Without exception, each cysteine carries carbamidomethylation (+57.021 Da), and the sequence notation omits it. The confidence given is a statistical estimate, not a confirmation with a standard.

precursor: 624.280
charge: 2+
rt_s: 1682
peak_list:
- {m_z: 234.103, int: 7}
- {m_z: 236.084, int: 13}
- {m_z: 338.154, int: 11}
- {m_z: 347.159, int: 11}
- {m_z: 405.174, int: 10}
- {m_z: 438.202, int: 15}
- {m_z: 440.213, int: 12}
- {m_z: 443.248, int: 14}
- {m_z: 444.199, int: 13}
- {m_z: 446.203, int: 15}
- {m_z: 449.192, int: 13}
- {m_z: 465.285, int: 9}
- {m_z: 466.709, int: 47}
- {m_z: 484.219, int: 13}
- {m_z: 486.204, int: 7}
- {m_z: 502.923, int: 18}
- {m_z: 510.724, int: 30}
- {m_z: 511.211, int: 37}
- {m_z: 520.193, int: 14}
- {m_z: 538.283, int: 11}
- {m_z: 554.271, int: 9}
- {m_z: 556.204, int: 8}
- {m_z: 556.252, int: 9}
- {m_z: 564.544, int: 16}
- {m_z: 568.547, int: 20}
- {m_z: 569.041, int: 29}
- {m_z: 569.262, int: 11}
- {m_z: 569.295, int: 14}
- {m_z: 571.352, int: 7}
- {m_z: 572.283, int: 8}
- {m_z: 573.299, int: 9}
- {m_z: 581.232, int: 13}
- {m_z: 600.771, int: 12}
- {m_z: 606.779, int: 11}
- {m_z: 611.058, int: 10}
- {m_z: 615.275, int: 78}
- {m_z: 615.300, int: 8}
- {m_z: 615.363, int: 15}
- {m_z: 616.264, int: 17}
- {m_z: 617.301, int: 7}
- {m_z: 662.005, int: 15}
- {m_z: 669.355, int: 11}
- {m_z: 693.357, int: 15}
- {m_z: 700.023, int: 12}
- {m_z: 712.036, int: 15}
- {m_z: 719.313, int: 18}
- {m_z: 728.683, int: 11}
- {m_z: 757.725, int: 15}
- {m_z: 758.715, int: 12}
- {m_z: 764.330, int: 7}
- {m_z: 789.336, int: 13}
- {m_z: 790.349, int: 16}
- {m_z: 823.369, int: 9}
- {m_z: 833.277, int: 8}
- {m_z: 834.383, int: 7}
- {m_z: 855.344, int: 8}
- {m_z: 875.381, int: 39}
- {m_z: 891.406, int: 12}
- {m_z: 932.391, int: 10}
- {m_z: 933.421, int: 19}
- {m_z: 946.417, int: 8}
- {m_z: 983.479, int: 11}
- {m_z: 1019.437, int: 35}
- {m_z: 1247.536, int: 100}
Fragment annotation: 484.219 y4+, 615.275 y5+ +M, 875.381 y7+ +PY, 438.202 y7++, 932.391 y8+ +G, 466.709 y8++, 1019.437 y9+ +S, 764.330 b7+
Proposed sequence: EVSGPYMHDGR, 98%
Matched intensity: 23%
Cleavage: one end was not made by the enzyme
Residues the ladder does not order: E1-V2, P5-Y6, H8-R11

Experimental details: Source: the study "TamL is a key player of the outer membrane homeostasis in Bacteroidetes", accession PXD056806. Taxonomy: Flavobacterium johnsoniae. Outer membrane or OMV proteins digested by FASP with trypsin; nanoLC (C18 Aurora 25 cm, 60 min gradient) on timsTOF Pro with DDA-PASEF. The sample: medium: CYE medium. Proteins were cut into peptides with trypsin. Source instrument: timsTOF Pro.